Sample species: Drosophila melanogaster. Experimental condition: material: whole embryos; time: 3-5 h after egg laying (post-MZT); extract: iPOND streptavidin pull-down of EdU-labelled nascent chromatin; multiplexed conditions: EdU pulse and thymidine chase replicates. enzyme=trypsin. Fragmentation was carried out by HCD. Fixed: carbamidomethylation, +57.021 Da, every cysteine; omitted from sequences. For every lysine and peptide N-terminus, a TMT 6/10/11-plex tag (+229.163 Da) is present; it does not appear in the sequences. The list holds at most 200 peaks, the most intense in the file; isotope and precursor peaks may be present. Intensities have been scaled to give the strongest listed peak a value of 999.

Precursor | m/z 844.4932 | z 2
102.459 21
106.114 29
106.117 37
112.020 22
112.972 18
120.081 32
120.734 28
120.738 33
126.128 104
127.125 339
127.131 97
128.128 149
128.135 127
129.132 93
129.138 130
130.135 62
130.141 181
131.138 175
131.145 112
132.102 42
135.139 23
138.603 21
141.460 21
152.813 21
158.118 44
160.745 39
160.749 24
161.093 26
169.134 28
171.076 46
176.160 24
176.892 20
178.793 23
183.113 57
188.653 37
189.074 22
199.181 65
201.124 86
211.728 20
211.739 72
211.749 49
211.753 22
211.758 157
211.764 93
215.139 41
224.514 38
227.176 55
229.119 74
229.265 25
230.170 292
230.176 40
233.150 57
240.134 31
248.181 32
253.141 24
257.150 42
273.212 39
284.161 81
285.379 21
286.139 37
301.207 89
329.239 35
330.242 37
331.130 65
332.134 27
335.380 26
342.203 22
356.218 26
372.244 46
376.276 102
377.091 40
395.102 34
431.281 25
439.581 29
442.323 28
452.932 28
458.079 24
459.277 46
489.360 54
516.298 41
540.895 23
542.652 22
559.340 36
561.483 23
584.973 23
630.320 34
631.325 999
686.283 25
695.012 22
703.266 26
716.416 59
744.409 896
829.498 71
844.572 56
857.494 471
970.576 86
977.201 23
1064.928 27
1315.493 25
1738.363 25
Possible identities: {"AASGDLIIIDLGSTL": "90%"}
Modifications: only the fixed ones; Mass error: +6.6 ppm; Bonds covered: 10 of 14; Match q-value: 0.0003; Stretches of unproven order: I9-S13
Assignments: b5 = 631.325, b6 = 744.409, b7 = 857.494, reporter = 127.125, cleaved tag = 230.170, reporter = 130.141, reporter = 131.138, reporter = 128.128, reporter = 129.138, reporter = 128.135, reporter = 131.145, reporter = 126.128, reporter = 127.131, reporter = 129.132, b1 = 301.207, b8 = 970.576, int(DL-CO) = 201.124, int(DL) = 229.119, a7 = 829.498, int(LI-CO) = 199.181, reporter = 130.135, a6 = 716.416, y2 = 233.150, int(LI) = 227.176, b2 = 372.244, b3 = 459.277, y1 = 132.102, b4 = 516.298, y2-H2O = 215.139, a1 = 273.212, int(GDL) = 286.139, a3 = 431.281, int(DLI) = 342.203